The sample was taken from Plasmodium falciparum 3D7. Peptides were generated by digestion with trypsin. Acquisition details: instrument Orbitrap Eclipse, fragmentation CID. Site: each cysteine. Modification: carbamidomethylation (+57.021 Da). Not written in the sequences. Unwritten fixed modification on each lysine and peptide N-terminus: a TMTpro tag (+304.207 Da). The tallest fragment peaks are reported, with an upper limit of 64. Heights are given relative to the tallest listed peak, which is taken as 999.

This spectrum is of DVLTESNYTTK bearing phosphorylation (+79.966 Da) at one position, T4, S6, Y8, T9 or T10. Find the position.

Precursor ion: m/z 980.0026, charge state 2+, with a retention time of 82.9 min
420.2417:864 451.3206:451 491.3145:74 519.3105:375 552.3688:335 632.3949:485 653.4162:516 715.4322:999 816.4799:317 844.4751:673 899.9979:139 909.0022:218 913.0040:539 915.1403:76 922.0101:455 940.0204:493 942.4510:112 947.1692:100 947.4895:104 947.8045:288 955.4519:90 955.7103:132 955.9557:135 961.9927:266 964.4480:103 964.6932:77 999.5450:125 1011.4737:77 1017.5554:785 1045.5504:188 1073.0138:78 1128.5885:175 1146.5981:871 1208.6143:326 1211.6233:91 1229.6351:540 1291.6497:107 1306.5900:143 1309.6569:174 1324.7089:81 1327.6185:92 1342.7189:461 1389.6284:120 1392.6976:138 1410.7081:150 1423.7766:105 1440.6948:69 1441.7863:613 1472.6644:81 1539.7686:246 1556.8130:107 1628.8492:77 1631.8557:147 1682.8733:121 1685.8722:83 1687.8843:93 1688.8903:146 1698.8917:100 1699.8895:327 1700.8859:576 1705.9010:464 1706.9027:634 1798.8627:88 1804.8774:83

The assignment to T4 agrees with b5 at 942.4510, y6 at 1017.5554 and y7 at 1146.5981, while the assignment to S6 does not. Localization to T4 is in line with y4 at 816.4799, y6 at 1017.5554 and y7 at 1146.5981; localization to Y8 is not. The modification must be on T4, not on T9, to fit y3 at 653.4162, y6 at 1017.5554 and y7 at 1146.5981. Site = T4; peptide = DVLT(ph)ESNYTTK.

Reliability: 99%
Fragment annotation: b1 at 420.2417; y1 at 451.3206; a2 at 491.3145; b2 at 519.3105; y2 at 552.3688; b3 at 632.3949; y3 at 653.4162; b4-98 at 715.4322; y4 at 816.4799; b5-98 at 844.4751; b5 at 942.4510; y6-18 at 999.5450; b6-18 at 1011.4737; y6 at 1017.5554; b7-98 at 1045.5504; y7-18 at 1128.5885; y7 at 1146.5981; b8-98 at 1208.6143; y8-98 at 1229.6351; b8 at 1306.5900; b9-98 at 1309.6569; y8 at 1327.6185; y9-98 at 1342.7189; b9-18 at 1389.6284; b10-98 at 1410.7081; y9 at 1440.6948; y10-98 at 1441.7863; y10 at 1539.7686